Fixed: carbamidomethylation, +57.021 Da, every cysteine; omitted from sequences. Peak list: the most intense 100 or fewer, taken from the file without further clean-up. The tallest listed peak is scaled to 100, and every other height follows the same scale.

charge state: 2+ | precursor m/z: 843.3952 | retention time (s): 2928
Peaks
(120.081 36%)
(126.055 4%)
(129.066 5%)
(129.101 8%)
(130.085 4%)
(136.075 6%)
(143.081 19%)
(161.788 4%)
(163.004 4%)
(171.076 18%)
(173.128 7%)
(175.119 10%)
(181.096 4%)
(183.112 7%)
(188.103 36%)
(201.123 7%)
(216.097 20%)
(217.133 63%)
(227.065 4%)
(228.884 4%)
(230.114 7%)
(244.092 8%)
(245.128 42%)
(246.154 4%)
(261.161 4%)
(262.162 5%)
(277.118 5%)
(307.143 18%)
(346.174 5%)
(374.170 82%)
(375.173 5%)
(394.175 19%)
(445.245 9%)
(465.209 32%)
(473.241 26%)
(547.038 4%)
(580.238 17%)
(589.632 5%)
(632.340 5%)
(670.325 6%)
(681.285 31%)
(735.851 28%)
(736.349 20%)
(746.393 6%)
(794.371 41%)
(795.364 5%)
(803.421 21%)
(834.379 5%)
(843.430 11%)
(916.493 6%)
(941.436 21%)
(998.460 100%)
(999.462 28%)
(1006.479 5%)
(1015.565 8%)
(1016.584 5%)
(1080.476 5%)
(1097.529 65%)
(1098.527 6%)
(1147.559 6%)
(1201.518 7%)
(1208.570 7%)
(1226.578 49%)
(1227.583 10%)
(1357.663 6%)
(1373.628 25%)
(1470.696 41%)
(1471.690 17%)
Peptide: NTPFEVGFLTDASCK
Match confidence: 99%
Alternatives: none
PTMs: only the fixed ones
Molecular formula: C74H112N18O25S
Precursor error: -0.5 ppm
Explained intensity: 79%
Bond coverage: 12 of 14
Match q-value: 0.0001
Source protein: Transmembrane 9 superfamily member (TGGT1_290940, S7UQ27)
Residues: 100-114
Precursor neutral mass: 1684.776 Da
Peak annotations:
y2	307.143
y3	394.175
y4	465.209
y5	580.238
y6	681.285
y7	794.371
y8	941.436
y9	998.460
y10	1097.529
y11	1226.578
y12	1373.628
y13	1470.696
y13^2+	735.851
b2	216.097
y1-18	129.101
y1-17	130.085
y11-18	1208.570
b6-18	670.325
a2	188.103
internal PF-28	217.133
internal PF	245.128
internal FL	261.161
internal FE	277.118
internal TPF	346.174
internal PFE	374.170
internal PFEV	473.241
Imm-F	120.081
internal PFE isotope	375.173
y13^2+ isotope	736.349
y9 isotope	999.462
y10 isotope	1098.527
y11 isotope	1227.583
y13 isotope	1471.690

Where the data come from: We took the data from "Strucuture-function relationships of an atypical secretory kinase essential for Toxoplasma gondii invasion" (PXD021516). The analysed material came from Toxoplasma gondii GT1. The digesting enzyme was trypsin. The peptides were measured on Q Exactive Plus.